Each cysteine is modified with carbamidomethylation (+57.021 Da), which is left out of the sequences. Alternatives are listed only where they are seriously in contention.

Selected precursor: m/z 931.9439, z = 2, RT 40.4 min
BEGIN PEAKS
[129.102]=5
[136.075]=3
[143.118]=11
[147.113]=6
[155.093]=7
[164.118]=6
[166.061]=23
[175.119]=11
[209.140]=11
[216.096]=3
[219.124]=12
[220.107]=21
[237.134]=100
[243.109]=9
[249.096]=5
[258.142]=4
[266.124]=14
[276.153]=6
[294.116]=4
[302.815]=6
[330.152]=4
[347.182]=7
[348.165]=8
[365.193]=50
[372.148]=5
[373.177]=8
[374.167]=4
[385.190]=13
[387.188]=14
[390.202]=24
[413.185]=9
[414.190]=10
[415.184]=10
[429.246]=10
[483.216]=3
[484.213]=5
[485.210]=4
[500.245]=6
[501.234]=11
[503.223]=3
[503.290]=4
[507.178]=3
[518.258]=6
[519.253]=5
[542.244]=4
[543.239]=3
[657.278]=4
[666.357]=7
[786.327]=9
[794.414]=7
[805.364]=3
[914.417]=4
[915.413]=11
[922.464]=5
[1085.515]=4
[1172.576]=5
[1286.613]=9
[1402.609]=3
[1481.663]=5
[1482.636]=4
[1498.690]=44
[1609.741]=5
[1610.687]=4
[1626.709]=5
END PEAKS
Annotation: 237.134 -> b_2, 365.193 -> b_3, 1498.690 -> y_12, 266.124 -> internal HQ, 219.124 -> b_2-H2O, 209.140 -> a_2, 175.119 -> y_1, 1286.613 -> y_10, 348.165 -> b_3-NH3, 347.182 -> b_3-H2O, 666.357 -> y_5, 794.414 -> y_6, 1481.663 -> y_12-NH3, 1172.576 -> y_9, 922.464 -> y_7, 503.290 -> y_4, 136.075 -> immonium Y, 805.364 -> y_13-NH3^2, 216.096 -> internal SQ
Shortlist:
#1 VHQPDNSYQQYISQR, 99%
Modified residues: none; Error: +1.4 ppm; Measured neutral mass: 1861.873 Da; Residues the ladder does not order: V1-H2, P4-D5, S7-Y8, I12-Q14

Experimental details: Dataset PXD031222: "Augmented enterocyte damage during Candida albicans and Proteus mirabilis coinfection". The study covers Candida albicans and Proteus mirabilis HI4320. The sample: strain: HI4320; medium: KBM cell culture medium; treatment: none (unconditioned medium); time: 5 h. Proteins were proteolysed with trypsin. Measurements were performed with Q Exactive HF as the instrument.